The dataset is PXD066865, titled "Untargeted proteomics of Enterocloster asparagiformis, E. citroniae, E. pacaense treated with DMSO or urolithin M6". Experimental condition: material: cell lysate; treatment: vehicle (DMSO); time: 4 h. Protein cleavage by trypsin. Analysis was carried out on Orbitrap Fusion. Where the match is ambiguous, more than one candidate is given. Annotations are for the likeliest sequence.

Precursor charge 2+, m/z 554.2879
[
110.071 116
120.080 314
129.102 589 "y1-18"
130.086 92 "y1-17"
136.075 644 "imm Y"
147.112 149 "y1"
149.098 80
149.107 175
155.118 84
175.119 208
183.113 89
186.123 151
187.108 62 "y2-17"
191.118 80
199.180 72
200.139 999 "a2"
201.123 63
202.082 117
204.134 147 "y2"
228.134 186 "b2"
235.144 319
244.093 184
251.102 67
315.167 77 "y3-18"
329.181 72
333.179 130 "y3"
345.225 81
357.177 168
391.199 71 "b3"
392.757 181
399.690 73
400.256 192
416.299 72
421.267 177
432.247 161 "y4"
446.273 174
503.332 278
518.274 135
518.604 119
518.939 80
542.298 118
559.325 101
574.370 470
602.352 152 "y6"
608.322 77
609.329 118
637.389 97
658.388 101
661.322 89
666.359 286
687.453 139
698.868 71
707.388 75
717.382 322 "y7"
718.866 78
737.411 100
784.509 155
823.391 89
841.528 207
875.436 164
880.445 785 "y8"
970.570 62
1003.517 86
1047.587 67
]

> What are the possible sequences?
NLYDAVVEGK
Reliability: almost certain
Likely also present: GKDQIFEGPLASLKR, charge 3, m/z 553.65; its peaks: y1 175.119, b2 186.123, y3 416.299, y4 503.332, b5 542.298, y5 574.370, y6 687.453, y7 784.509, y8 841.528, y9 970.570